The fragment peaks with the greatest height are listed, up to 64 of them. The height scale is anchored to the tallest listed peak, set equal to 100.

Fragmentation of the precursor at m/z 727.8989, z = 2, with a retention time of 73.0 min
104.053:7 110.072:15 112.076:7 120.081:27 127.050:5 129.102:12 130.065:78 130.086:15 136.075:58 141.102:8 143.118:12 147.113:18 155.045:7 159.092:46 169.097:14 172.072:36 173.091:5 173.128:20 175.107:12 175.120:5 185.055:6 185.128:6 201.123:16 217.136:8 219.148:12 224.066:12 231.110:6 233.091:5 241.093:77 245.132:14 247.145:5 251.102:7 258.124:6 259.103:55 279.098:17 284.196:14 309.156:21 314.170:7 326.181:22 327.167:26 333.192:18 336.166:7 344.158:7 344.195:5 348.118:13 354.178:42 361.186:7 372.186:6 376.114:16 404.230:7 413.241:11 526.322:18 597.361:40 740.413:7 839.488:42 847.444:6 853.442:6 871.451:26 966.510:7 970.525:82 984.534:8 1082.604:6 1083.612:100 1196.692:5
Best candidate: GNSIIMLEALER[Label:13C(6)15N(4)]V (0.99)
Modifications: a heavy SILAC label on R12
Precursor error: -0.4 ppm
Intensity explained: 50%
Cleavages seen: 9 of 12
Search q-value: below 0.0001
Order taken from the database: G1-N2, L7-E8, R12-V13
Identified fragments:
104.053 7 immonium M
110.072 15 ?
112.076 7 ?
120.081 27 ?
127.050 5 ?
129.102 12 ?
130.065 78 ?
130.086 15 ?
136.075 58 ?
141.102 8 ?
143.118 12 ?
147.113 18 ?
155.045 7 b2-NH3
159.092 46 ?
169.097 14 ?
172.072 36 b2
173.091 5 ?
173.128 20 int. SI-CO
175.107 12 ?
175.120 5 ?
185.055 6 ?
185.128 6 int. AL
201.123 16 int. SI
217.136 8 int. IM-CO
219.148 12 ?
224.066 12 ?
231.110 6 a3
233.091 5 ?
241.093 77 b3-H2O
245.132 14 int. IM
247.145 5 ?
251.102 7 ?
258.124 6 ?
259.103 55 b3
279.098 17 ?
284.196 14 y2
309.156 21 ?
314.170 7 int. LEA
326.181 22 ?
327.167 26 ?
333.192 18 ?
336.166 7 ?
344.158 7 ?
344.195 5 a4
348.118 13 ?
354.178 42 b4-H2O
361.186 7 ?
372.186 6 b4
376.114 16 ?
404.230 7 ?
413.241 11 y3
526.322 18 y4
597.361 40 y5
740.413 7 ?
839.488 42 y7
847.444 6 ?
853.442 6 ?
871.451 26 ?
966.510 7 ?
970.525 82 y8
984.534 8 ?
1082.604 6 ?
1083.612 100 y9
1196.692 5 y10

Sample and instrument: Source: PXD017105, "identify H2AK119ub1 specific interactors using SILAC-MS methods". The sample was prepared from Homo sapiens. The study seeks nuclear proteins that bind specifically to nucleosomes carrying H2A lysine 119 monoubiquitination. Immobilised unmodified H2A or H2AK119ub1 mononucleosomes were incubated with SILAC light or heavy 293T nuclear extracts, and the pull-downs were combined and analysed in forward and label-swapped reverse experiments, each in duplicate. SILAC-labelled 293T nuclear extract; pull-down with biotinylated H2A or H2AK119ub1 mononucleosomes on streptavidin beads; light and heavy eluates combined, in-gel digested; nano-LC-MS/MS on Easy nLC 1000 with Q Exactive. Sample conditions: strain: HEK293T; material: nuclear extract pull-down; extract: mononucleosome pull-down, in-gel digest; bait: H2AK119ub1 mononucleosome and unmodified H2A mononucleosome mixed. The peptides result from digestion with trypsin. Acquisition details: instrument Q Exactive, fragmentation HCD.